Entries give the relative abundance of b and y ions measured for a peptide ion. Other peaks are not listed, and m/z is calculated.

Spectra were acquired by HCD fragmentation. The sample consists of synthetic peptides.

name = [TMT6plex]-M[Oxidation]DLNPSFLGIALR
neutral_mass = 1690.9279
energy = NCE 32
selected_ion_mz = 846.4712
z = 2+
m/z            интенсивность  отнесение
--------------------------------------------
175.119        0.87           y1
288.203        0.08           y2
359.240        0.17           y3
377.206        0.28           b1
472.324        0.04           y4
487.295        0.03           y9++
492.233        0.63           b2
529.346        0.18           y5
605.317        0.23           b3
642.430        0.14           y6
719.360        0.58           b4
789.498        0.12           y7
876.530        0.09           y8
903.444        0.08           b6
973.583        1.00           y9
1050.513       0.10           b7
1087.626       0.41           y10
1163.597       0.07           b8
1200.710       0.71           y11
1220.618       0.11           b9
1315.737       0.34           y12
1333.702       0.05           b10
1404.740       0.05           b11
1517.823       0.05           b12
$$$$

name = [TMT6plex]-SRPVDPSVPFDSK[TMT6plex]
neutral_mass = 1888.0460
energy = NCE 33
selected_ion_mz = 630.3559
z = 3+
m/z            интенсивность  отнесение
--------------------------------------------
237.155        0.01           b2++
376.276        0.04           y1
392.729        1.00           b5++
411.732        0.17           y5++
441.256        0.01           b6++
461.266        0.01           y6++
463.308        0.19           y2
484.772        0.13           b7++
534.306        0.16           b8++
578.335        0.14           y3
582.832        0.04           b9++
656.367        0.01           b10++
713.880        0.07           b11++
725.403        0.11           y4
784.451        0.12           b5
822.456        0.33           y5
921.524        0.01           y6
968.536        0.05           b7
1067.605       0.07           b8
1105.609       0.22           y8
$$$$

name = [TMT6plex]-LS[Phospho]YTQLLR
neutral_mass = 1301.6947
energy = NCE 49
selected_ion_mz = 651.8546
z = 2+
m/z            интенсивность  отнесение
--------------------------------------------
175.119        1.00           y1
288.203        0.14           y2
315.700        0.03           y5++
343.254        0.35           b1
401.287        0.10           y3
529.346        0.06           y4
630.393        0.07           y5
793.457        0.07           y6
$$$$

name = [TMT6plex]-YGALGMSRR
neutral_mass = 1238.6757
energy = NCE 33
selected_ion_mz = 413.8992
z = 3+
m/z            интенсивность  отнесение
--------------------------------------------
166.114        0.01           y2++
175.119        0.48           y1
209.630        0.04           y3++
275.150        0.05           y4++
303.661        0.11           y5++
331.220        0.03           y2
360.203        0.09           y6++
393.234        0.11           b1
395.721        0.04           y7++
418.252        0.09           y3
424.232        0.16           y8++
450.255        0.29           b2
521.292        1.00           b3
533.289        0.22           b8++
549.293        0.04           y4
606.314        0.09           y5
634.376        0.12           b4
691.398        0.19           b5
719.398        0.02           y6
822.438        0.02           b6
847.457        0.03           y8
909.470        0.02           b7
$$$$

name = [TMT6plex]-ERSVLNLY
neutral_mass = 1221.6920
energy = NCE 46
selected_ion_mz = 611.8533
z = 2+
m/z            интенсивность  отнесение
--------------------------------------------
182.081        0.62           y1
295.165        0.10           y2
351.211        0.55           b4++
359.213        0.62           b1
407.753        0.55           b5++
464.774        1.00           b6++
515.314        0.31           b2
602.346        0.45           b3
701.414        0.69           b4
814.498        0.48           b5
864.494        0.14           y7
928.541        1.00           b6
$$$$

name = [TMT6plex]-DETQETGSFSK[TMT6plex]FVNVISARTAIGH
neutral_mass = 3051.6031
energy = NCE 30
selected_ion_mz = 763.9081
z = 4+
m/z            интенсивность  отнесение
--------------------------------------------
156.077        0.60           y1
213.098        0.33           y2
463.264        0.13           y9++
575.287        0.13           b3
703.346        0.20           b4
725.405        0.07           y7
741.081        0.07           y19+++
812.437        0.47           y8
832.389        0.20           b5
834.928        0.20           b11++
908.462        0.20           b12++
909.817        0.20           b21+++
915.033        0.13           y15++
925.521        0.27           y9
947.511        0.40           b22+++
957.996        0.13           b13++
966.518        1.00           b23+++
988.568        0.07           y16++
1015.018       0.20           b14++
1060.594       0.13           y18++
1064.552       0.13           b15++
1111.118       0.07           y19++
1138.633       0.20           y11
$$$$